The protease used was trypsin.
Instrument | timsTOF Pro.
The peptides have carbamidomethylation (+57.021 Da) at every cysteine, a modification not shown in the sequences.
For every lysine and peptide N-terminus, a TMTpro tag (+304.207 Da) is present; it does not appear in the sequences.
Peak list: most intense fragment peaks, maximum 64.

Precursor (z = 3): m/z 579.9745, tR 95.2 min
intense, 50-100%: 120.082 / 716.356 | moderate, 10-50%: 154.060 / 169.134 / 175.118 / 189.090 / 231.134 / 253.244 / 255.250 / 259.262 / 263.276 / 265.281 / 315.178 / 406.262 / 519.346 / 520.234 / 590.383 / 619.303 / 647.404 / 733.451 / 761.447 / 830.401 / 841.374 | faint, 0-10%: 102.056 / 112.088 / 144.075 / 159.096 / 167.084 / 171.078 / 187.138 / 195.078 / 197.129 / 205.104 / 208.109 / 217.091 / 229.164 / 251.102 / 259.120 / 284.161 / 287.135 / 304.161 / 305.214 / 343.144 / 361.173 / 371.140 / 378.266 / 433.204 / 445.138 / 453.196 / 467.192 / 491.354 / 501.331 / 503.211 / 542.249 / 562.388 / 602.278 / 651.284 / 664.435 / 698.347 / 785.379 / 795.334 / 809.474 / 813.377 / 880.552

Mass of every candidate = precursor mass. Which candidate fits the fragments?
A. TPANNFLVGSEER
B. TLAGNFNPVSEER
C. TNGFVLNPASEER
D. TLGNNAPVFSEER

Pick B, TLAGNFNPVSEER.

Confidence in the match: near certain
Explained peaks:
102.06	imm E
112.09	imm R-NH3
120.08	imm F
169.13	int. PV-CO
175.12	y1
197.13	int. PV
284.16	int. PVS
287.14	y2-NH3
304.16	y2
305.21	cleaved tag
378.27	a1
406.26	b1
433.20	y3
491.35	a2
501.33	b2-H2O
503.21	y4-NH3
519.35	b2
520.23	y4
542.25	int. PVSEE
562.39	a3
590.38	b3
602.28	y5-NH3
619.30	y5
647.40	b4
698.35	y6-H2O
716.36	y6
733.45	a5
761.45	b5
813.38	y7-NH3
830.40	y7